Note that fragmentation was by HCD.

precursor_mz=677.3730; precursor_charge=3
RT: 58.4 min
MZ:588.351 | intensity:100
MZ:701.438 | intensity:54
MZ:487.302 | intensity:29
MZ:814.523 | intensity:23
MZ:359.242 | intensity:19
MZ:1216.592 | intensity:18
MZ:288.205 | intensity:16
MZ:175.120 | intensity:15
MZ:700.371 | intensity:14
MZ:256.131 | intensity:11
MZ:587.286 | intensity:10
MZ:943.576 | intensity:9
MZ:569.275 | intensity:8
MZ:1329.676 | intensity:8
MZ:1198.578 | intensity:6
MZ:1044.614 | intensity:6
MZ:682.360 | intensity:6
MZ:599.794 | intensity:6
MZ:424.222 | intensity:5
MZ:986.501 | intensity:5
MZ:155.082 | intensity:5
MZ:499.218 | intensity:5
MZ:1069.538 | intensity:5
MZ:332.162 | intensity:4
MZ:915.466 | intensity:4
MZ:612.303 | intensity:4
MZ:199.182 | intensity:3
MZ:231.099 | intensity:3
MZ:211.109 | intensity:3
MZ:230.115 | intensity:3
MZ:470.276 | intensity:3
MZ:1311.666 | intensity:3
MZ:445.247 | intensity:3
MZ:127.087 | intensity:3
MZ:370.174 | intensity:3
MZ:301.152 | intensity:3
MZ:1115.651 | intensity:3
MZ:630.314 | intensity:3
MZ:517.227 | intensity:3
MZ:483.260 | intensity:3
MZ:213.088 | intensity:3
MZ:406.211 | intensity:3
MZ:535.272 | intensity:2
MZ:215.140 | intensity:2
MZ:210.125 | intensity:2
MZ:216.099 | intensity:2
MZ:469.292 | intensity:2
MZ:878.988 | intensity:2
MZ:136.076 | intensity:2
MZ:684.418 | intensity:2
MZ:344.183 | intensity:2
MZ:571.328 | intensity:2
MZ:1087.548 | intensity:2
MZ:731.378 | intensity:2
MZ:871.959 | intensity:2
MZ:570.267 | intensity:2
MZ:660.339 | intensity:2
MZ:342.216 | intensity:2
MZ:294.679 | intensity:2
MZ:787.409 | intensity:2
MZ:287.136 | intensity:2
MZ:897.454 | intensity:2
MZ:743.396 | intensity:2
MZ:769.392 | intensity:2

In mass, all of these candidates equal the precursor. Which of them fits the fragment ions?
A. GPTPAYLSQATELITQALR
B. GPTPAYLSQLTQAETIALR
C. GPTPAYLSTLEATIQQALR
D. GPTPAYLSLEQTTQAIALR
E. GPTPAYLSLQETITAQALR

Candidate A. Number of matched b and y ions: 21 for A, 11 for B, 10 for C, 9 for D and 10 for E.

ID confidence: firm, 99%
Peak identities:
175.12 y1
288.21 y2
359.24 y3
487.30 y4
588.35 y5
294.68 y5^2+
701.44 y6
814.52 y7
1044.61 y9
1115.65 y10
155.08 b2
256.13 b3
424.22 b5
587.29 b6
700.37 b7
787.41 b8
915.47 b9
986.50 b10
1087.55 b11
1216.59 b12
1329.68 b13
342.22 y3-NH3
469.29 y4-H2O
470.28 y4-NH3
571.33 y5-NH3
878.99 y16-H2O^2+
406.21 b5-H2O
569.28 b6-H2O
682.36 b7-H2O
769.39 b8-H2O
897.45 b9-H2O
1069.54 b11-H2O
1198.58 b12-H2O
1311.67 b13-H2O
127.09 a2
213.09 int. TE-H2O
215.14 int. IT
216.10 int. SQ
230.12 int. TQ
231.10 int. TE
287.14 int. SQA
301.15 int. QAT
332.16 int. PAY
344.18 int. TEL
445.25 int. PAYL
660.34 int. PAYLSQ
136.08 immonium Y